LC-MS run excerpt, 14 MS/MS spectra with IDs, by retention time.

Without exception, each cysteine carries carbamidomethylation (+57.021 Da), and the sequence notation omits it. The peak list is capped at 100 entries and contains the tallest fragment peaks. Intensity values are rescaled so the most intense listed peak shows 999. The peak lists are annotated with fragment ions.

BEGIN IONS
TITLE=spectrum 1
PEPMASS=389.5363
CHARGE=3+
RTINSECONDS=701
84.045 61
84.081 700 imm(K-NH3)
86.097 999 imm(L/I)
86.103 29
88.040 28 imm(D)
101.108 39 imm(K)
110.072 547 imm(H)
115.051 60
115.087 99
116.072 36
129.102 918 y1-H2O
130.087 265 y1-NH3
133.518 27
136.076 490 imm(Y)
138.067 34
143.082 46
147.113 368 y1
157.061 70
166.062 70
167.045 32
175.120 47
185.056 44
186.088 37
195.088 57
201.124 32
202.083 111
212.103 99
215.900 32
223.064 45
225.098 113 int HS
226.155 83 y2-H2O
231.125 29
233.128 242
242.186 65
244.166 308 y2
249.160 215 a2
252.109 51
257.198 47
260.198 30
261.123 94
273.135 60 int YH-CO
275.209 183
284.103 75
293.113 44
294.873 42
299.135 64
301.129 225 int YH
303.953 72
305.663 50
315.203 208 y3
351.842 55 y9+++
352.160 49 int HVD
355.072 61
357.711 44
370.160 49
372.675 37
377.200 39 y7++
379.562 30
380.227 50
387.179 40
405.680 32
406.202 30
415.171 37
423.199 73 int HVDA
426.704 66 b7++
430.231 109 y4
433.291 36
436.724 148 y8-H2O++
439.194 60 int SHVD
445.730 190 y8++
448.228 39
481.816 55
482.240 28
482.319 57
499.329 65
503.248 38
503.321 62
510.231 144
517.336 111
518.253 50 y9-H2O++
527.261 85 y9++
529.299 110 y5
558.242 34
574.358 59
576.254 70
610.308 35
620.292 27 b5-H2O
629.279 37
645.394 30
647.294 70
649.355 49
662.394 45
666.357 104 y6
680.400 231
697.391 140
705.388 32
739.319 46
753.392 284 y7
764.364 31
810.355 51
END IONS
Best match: IYHSHVDAPK - almost certain, 99%
Modifications: none; Formula: C53H79N15O15; Explained intensity: 63%; Protein: Ceruloplasmin (Cp, Q61147)

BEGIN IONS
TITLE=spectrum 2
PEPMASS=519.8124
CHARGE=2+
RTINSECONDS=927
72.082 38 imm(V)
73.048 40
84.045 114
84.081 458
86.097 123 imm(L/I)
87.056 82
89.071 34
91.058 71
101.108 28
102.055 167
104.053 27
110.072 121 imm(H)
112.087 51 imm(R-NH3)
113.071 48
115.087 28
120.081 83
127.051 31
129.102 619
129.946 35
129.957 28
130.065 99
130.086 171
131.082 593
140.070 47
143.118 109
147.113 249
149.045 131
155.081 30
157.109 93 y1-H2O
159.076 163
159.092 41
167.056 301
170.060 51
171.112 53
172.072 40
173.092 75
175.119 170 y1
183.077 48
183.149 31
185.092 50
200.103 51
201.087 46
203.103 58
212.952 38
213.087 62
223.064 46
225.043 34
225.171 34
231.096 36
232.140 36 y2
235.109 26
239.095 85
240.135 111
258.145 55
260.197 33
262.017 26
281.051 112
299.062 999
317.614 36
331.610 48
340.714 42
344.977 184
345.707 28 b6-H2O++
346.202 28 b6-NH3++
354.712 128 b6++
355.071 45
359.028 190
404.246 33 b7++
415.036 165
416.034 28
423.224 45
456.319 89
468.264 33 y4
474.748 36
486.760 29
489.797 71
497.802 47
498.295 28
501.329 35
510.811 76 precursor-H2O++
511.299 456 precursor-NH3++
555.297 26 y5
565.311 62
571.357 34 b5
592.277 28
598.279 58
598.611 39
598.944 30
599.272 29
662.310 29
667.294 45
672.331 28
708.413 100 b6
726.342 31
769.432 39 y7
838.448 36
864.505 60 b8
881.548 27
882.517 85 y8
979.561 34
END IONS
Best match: RITISHVGR - almost certain, 99%
Modifications: none; Formula: C44H79N17O12; Explained intensity: 19%; Protein: Myosin-binding protein C, fast-type (Mybpc2, Q5XKE0)

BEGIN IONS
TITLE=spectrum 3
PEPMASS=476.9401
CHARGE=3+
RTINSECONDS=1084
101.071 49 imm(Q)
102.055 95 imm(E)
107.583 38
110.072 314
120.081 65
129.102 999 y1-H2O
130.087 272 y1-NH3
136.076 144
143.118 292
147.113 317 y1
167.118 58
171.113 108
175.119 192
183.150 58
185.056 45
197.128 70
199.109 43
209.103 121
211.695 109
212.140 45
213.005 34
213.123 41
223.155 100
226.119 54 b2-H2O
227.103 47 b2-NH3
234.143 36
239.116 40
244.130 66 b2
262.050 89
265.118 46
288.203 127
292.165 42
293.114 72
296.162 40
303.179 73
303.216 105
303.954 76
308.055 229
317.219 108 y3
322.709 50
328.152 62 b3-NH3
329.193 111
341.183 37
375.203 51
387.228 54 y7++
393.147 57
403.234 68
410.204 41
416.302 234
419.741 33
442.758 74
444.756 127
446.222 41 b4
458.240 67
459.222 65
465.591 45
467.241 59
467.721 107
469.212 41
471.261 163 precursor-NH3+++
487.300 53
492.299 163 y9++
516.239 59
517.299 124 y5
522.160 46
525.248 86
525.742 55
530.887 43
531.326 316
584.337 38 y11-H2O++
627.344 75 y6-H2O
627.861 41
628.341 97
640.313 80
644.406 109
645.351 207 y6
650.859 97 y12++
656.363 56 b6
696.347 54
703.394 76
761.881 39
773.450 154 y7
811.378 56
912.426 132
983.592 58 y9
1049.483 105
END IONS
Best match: KDTTPIKQAEGIK - almost certain, 99%
Modifications: none; Formula: C62H109N17O21; Explained intensity: 37%; Protein: Titin (Ttn, A2ASS6)

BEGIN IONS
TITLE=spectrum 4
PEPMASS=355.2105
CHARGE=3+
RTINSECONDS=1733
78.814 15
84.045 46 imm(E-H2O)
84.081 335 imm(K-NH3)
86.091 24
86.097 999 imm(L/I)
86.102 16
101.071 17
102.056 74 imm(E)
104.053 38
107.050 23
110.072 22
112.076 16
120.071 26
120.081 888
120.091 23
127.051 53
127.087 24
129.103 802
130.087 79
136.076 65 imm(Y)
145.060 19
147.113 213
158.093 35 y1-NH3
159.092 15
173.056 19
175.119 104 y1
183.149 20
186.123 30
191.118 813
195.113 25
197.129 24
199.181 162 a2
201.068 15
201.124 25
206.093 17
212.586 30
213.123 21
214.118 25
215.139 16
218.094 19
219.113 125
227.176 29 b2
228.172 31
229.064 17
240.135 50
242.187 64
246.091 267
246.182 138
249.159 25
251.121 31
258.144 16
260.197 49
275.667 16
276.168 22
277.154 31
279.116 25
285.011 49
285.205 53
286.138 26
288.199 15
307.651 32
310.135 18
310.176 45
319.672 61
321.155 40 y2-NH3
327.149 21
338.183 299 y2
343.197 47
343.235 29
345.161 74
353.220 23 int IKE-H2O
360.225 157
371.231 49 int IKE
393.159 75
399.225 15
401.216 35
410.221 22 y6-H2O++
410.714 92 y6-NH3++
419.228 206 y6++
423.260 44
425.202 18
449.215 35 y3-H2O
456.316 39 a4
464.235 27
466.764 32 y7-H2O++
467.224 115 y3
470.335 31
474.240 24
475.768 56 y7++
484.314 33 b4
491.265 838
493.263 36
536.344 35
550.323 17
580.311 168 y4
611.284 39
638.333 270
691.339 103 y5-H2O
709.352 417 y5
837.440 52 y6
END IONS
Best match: LIKEIEYR - almost certain, 99%
Modifications: none; Formula: C49H82N12O14; Explained intensity: 36%; Protein: Titin (Ttn, A2ASS6)

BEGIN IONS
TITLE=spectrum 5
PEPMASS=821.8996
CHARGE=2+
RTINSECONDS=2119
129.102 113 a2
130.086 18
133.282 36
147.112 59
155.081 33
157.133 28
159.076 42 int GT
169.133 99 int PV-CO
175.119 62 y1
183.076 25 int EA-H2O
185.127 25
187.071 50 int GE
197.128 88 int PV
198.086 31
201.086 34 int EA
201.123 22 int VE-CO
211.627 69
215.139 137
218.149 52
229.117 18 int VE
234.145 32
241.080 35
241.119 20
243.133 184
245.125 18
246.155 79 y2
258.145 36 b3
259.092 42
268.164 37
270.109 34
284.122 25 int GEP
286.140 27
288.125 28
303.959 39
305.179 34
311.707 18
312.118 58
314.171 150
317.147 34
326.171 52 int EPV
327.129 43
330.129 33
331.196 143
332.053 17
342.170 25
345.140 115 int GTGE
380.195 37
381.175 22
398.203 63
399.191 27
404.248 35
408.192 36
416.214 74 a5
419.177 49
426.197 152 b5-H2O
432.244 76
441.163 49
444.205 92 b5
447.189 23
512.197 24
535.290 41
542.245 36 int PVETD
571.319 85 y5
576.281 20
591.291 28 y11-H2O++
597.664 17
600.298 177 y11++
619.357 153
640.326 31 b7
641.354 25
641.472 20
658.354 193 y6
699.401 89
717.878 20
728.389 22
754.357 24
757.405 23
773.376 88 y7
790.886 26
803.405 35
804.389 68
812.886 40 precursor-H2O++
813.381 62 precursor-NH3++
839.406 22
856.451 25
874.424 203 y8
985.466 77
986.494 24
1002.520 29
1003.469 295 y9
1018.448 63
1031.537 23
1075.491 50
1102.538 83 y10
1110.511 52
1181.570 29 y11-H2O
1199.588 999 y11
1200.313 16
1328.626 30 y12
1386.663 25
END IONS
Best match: VGTGEPVETDSPVEAR - almost certain, 99%
Modifications: none; Formula: C68H111N19O28; Explained intensity: 55%; Protein: Titin (Ttn, A2ASS6)

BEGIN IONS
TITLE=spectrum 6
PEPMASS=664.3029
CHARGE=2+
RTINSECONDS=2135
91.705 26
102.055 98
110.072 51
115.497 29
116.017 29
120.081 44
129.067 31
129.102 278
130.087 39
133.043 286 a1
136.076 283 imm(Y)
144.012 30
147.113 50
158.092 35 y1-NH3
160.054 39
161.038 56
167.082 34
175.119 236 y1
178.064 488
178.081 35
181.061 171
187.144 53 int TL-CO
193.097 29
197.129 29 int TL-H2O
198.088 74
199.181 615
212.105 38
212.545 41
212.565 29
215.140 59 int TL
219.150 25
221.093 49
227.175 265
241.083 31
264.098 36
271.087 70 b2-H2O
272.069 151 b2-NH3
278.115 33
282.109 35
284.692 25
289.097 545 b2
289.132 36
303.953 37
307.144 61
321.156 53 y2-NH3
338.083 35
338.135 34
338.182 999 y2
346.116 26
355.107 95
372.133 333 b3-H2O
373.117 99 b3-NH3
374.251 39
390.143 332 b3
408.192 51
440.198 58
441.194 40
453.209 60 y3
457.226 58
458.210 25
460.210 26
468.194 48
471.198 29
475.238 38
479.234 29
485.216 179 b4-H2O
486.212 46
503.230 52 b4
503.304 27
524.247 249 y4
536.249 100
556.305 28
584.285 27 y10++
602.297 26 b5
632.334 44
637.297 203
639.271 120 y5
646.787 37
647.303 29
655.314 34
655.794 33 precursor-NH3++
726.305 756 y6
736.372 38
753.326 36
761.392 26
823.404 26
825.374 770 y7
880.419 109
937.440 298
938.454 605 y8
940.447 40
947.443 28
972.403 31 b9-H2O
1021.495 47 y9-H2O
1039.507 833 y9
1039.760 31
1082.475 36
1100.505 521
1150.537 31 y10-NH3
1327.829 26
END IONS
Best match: CQTLVSDADYR - almost certain, 99%
Modifications: only the fixed ones; Formula: C54H86N16O21S; Explained intensity: 58%; Protein: Nebulin (Neb, A0A571BF58)
Likely co-fragmented peptide: IIYGGSVTGATCK/2 at m/z 663.84, with y1 147.113, b2 227.175, y2 307.144, y3 408.192, y5 536.249, y6 637.297, y8 823.404, y9 880.419, y10 937.440, y11 1100.505

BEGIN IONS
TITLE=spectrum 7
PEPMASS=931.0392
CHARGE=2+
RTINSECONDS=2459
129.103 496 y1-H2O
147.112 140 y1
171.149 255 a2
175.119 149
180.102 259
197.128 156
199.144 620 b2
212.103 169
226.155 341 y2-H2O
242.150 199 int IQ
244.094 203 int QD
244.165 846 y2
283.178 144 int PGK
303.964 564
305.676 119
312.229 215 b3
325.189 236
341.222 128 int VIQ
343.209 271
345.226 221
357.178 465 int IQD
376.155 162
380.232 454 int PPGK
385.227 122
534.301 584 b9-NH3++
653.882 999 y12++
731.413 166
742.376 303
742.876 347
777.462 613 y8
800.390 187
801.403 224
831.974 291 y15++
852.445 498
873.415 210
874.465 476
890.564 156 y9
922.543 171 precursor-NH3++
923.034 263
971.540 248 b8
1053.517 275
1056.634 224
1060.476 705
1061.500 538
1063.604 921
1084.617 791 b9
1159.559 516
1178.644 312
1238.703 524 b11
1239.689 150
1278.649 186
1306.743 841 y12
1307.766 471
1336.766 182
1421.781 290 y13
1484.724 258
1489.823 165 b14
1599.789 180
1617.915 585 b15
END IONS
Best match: VVIQDPYRLPGPPGKPK - almost certain, 99%
Modifications: none; Formula: C87H141N23O22; Explained intensity: 52%; Protein: Titin (Ttn, A2ASS6)

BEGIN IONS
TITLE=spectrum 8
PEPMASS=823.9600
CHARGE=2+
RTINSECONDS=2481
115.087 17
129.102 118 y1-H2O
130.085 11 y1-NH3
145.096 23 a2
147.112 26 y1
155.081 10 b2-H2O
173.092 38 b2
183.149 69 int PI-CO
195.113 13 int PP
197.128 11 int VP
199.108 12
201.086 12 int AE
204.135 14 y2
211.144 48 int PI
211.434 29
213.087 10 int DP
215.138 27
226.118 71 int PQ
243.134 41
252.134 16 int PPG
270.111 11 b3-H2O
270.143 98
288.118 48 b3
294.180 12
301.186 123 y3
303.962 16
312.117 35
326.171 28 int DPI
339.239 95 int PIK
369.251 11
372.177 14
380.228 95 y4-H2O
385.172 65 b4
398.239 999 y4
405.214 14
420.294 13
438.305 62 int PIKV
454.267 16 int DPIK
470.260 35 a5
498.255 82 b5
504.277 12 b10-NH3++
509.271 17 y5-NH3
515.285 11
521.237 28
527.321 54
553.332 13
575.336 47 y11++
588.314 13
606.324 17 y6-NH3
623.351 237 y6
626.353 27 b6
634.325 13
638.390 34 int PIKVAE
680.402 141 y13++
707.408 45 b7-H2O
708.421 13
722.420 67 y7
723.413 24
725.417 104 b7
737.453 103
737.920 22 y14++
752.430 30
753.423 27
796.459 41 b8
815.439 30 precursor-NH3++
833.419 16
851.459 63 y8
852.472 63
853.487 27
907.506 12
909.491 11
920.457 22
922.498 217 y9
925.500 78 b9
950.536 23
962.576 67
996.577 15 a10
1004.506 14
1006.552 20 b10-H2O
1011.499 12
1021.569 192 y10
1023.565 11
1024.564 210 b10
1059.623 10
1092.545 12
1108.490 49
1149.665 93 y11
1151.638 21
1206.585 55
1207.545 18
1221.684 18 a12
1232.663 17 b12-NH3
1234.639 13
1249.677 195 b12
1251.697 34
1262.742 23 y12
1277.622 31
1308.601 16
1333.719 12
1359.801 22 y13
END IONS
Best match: TADPIKVAEVPQPPGK - almost certain, 99%
Modifications: none; Formula: C74H123N19O23; Explained intensity: 77%

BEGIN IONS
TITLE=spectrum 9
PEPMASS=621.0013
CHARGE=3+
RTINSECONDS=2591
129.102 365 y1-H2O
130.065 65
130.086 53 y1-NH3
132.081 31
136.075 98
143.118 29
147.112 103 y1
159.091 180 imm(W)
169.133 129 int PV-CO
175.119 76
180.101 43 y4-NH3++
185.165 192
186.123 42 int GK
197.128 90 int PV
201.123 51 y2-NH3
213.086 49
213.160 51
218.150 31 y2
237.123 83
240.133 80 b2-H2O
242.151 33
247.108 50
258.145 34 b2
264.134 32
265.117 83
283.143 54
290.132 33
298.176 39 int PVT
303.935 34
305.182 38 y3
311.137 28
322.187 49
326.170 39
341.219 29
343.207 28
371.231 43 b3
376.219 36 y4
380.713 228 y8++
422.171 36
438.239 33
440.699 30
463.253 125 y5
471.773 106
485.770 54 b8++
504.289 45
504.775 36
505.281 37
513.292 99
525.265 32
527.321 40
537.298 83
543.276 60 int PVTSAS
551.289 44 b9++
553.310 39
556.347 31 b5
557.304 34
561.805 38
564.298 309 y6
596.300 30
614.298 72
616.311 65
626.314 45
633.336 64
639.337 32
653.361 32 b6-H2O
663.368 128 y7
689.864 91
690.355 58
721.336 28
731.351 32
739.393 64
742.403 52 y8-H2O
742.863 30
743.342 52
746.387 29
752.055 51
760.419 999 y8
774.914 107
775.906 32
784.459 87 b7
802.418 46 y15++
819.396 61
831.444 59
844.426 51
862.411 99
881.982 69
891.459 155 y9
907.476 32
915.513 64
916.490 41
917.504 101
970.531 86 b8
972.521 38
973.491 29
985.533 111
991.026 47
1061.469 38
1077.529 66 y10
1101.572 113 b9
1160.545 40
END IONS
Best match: KELGKDIWMPVTSASAK - almost certain, 99%
Modifications: none; Formula: C83H137N21O25S; Explained intensity: 52%; Protein: Titin (Ttn, A2ASS6)

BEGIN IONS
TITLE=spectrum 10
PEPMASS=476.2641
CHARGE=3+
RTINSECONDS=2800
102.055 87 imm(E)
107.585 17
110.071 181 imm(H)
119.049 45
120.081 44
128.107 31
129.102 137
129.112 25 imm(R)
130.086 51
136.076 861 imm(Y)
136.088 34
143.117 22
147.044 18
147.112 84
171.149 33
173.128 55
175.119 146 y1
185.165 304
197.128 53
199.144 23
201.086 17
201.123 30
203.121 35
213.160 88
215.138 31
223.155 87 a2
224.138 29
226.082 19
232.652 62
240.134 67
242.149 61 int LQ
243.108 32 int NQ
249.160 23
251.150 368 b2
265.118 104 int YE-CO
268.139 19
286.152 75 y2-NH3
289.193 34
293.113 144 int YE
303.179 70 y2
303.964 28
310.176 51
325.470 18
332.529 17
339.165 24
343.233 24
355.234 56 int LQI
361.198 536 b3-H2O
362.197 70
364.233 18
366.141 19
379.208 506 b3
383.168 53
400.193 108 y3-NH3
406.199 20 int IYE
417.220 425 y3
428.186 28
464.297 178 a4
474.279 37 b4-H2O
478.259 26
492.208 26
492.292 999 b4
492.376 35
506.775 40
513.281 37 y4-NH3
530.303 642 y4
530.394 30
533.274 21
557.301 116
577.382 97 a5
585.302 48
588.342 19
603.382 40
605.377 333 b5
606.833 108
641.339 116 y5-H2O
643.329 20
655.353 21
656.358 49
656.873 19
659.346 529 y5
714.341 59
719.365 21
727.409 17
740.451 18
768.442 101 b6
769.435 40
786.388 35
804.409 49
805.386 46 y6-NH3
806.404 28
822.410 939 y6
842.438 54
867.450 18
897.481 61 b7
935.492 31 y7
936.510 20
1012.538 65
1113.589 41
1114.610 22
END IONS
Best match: HLQIIYEINQR - almost certain, 99%
Modifications: none; Formula: C64H103N19O18; Explained intensity: 74%

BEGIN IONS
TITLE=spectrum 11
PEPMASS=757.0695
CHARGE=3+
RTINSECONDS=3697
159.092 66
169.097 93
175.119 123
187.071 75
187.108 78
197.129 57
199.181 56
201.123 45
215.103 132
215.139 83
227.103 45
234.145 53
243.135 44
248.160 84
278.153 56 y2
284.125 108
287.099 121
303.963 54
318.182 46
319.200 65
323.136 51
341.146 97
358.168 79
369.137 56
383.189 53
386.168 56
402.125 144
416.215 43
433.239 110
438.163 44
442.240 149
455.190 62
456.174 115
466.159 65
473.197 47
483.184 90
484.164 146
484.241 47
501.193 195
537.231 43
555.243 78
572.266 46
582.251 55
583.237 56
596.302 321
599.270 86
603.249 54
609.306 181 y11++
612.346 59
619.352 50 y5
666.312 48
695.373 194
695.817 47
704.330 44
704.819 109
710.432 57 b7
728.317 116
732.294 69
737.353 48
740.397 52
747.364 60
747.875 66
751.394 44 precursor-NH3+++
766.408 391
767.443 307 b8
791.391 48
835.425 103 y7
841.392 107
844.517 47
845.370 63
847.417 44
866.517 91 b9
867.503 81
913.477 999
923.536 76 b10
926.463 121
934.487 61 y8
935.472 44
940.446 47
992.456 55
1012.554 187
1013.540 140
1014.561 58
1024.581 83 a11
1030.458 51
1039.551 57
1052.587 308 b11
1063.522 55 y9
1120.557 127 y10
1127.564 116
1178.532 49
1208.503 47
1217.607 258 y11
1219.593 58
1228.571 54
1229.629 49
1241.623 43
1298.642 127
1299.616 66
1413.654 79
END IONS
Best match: VRAVNVAGVGEPGEVTDVIEMK - almost certain, 99%
Modifications: none; Formula: C97H165N27O33S; Explained intensity: 19%; Protein: Titin (Ttn, A2ASS6)
Likely co-fragmented peptide: VDGNDVFAVYNATK/2 at m/z 756.87, with b2 215.103, y2 248.160, b4 386.168, y4 433.239, b5 501.193, y5 596.302, y6 695.373, y7 766.408, y8 913.477, y10 1127.564, y12 1298.642, y13 1413.654

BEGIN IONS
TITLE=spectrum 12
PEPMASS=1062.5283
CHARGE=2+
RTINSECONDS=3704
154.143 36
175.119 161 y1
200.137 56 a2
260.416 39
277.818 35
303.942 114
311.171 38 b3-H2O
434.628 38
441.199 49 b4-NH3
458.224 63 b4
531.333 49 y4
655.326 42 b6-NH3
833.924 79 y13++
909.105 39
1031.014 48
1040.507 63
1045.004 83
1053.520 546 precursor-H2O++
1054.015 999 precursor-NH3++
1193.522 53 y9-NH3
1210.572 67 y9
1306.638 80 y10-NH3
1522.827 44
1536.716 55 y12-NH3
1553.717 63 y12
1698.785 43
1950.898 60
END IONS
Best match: QVTEITEIEEEYEISRR - highly likely, 90%
Modifications: none; Formula: C90H146N24O35; Explained intensity: 79%; Protein: Titin (Ttn, A2ASS6)

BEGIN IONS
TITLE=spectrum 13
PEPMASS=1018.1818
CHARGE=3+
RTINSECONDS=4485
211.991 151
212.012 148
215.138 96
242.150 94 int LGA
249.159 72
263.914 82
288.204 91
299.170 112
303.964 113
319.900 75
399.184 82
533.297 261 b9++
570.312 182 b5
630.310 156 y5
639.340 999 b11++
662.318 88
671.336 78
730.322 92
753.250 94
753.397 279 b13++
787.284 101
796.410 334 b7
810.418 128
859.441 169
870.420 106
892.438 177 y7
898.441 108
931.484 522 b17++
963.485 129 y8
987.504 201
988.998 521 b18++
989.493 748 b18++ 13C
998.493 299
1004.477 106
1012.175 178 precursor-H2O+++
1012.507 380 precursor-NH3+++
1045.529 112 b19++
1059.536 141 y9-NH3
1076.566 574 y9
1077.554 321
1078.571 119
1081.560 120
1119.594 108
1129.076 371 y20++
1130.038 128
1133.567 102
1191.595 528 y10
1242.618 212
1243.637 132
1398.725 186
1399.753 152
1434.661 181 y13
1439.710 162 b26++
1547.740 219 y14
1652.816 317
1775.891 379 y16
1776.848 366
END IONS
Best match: VGWARPELRPDVELGADDLAYVFNGHR - highly likely, 90%
Modifications: none; Formula: C137H206N40O40; Explained intensity: 61%

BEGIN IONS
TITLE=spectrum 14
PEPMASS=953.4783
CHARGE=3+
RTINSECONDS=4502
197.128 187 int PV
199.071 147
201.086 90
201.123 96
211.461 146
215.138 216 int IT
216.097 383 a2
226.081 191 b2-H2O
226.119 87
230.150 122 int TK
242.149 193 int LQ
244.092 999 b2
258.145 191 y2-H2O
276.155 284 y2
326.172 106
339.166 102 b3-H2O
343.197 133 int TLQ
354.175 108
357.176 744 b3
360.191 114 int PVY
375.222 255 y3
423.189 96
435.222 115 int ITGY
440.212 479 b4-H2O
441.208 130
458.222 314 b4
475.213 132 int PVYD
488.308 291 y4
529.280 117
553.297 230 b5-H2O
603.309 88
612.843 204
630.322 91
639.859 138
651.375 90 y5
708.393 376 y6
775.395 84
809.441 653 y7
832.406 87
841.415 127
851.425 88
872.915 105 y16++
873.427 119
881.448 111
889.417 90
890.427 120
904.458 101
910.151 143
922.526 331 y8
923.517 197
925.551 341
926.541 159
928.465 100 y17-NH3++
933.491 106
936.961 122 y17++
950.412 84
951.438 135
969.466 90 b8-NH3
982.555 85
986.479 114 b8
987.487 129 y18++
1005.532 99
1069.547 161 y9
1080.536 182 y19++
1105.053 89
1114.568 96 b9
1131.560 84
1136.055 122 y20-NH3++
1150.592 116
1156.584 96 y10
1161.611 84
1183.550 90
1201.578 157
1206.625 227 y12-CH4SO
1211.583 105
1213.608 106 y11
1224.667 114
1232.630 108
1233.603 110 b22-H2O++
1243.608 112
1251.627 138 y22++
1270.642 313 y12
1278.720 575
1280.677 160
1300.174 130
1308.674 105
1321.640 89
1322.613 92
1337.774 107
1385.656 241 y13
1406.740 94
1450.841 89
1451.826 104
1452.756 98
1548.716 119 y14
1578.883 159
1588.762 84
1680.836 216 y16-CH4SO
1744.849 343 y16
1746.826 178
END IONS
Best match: NEITLQWTKPVYDGGSM(ox)ITGYIVEK - almost certain, 99%
Modifications: oxidation on M17; Formula: C129H200N30O41S; Explained intensity: 59%; Protein: Titin (Ttn, A2ASS6)

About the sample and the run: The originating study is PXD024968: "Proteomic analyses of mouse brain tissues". The biological material was derived from Mus musculus. Digestion of the proteins employed trypsin. MS2 spectra: HCD, acquired on Q Exactive HF.